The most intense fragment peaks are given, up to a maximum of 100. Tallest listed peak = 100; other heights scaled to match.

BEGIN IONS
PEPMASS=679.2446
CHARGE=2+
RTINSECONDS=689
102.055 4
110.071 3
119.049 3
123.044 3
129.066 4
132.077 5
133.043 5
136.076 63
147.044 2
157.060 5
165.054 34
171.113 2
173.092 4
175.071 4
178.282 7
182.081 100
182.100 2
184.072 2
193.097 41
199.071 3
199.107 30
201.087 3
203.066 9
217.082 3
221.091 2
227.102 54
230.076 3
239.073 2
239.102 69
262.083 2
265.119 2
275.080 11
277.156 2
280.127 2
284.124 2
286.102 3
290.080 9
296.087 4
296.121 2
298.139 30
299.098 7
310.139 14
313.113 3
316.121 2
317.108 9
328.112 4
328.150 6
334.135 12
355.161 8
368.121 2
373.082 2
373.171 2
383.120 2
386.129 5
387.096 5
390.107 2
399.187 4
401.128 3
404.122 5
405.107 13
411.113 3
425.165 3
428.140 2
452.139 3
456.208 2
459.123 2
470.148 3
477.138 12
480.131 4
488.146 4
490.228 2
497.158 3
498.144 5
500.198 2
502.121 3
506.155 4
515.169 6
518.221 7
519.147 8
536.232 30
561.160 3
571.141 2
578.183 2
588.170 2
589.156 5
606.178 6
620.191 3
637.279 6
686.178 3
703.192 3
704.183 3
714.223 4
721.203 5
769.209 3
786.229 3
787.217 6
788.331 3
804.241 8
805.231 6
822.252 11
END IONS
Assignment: SDNC[Carbamidomethyl]EDTPEAGY
Est. probability: 99%
Mods: carbamidomethylation on C4
Formula: C53H76N14O26S
Bonds covered: 9 of 11
From protein: Serotransferrin (TF, P02787)
Location: 434-445
Precursor neutral mass: 1356.475 Da
Cleavage: one end was not made by the enzyme
Order not fixed by the main ion series: S1-D2, P8-E9
Marked peaks: 102.055 -> imm(E), 129.066 -> AG internal, 133.043 -> imm(C(cam)), 136.076 -> imm(Y), 171.113 -> TP-CO internal, 173.092 -> EA-CO internal, 175.071 -> a2, 182.081 -> y1, 199.071 -> DT-H2O internal, 199.107 -> TP internal, 201.087 -> EA internal, 203.066 -> b2, 217.082 -> DT internal, 221.091 -> y2-H2O, 227.102 -> PE internal, 230.076 -> DN internal, 239.102 -> y2, 262.083 -> C[Carbamidomethyl]E-CO internal, 275.080 -> NC[Carbamidomethyl] internal, 280.127 -> PEA-H2O internal, 290.080 -> C[Carbamidomethyl]E internal, 298.139 -> PEA internal, 299.098 -> b3-H2O, 310.139 -> y3, 317.108 -> b3, 328.150 -> TPE internal, 355.161 -> PEAG internal, 387.096 -> C[Carbamidomethyl]ED-H2O internal, 390.107 -> DNC[Carbamidomethyl] internal, 399.187 -> TPEA internal, 404.122 -> NC[Carbamidomethyl]E internal, 405.107 -> C[Carbamidomethyl]ED internal, 459.123 -> b4-H2O, 477.138 -> b4, 506.155 -> C[Carbamidomethyl]EDT internal, 518.221 -> y5-H2O, 519.147 -> DNC[Carbamidomethyl]E internal, 536.232 -> y5, 578.183 -> a5, 588.170 -> b5-H2O, 589.156 -> b5-NH3, 606.178 -> b5, 637.279 -> y6, 703.192 -> b6-H2O, 704.183 -> b6-NH3, 721.203 -> b6, 804.241 -> b7-H2O, 805.231 -> b7-NH3, 822.252 -> b7

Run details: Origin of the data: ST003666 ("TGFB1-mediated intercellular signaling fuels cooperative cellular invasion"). Organism(s): Homo sapiens. Sample conditions: material: conditioned medium; strain: follower subpopulation. The protease used was trypsin. Tandem mass spectra were obtained on Thermo Orbitrap Fusion Lumos Tribrid by means of HCD fragmentation.